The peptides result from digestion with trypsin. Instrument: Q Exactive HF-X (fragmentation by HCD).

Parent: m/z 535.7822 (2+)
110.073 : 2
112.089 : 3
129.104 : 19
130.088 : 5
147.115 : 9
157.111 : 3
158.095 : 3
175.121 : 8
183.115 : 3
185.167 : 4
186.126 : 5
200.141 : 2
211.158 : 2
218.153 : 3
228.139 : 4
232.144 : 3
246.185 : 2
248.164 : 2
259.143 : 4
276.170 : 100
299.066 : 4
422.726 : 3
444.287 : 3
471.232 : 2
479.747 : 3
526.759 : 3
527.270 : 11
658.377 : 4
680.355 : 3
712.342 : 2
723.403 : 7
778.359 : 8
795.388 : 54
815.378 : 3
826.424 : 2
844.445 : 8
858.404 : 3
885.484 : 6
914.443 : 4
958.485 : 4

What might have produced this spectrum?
{"RVFYNDTR": "99%"}

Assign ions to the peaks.
112.089 is imm. R-NH3, 157.111 is y1-H2O, 158.095 is y1-NH3, 175.121 is y1, 259.143 is y2-NH3, 276.170 is y2, 527.270 is precursor-NH3++, 680.355 is b5, 778.359 is b6-NH3, 795.388 is b6, 815.378 is y6, 914.443 is y7

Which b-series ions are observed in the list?
b5 and b6.

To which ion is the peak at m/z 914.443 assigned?
m/z 914.443 = y7; the last 7 residues (VFYNDTR), charge 1+.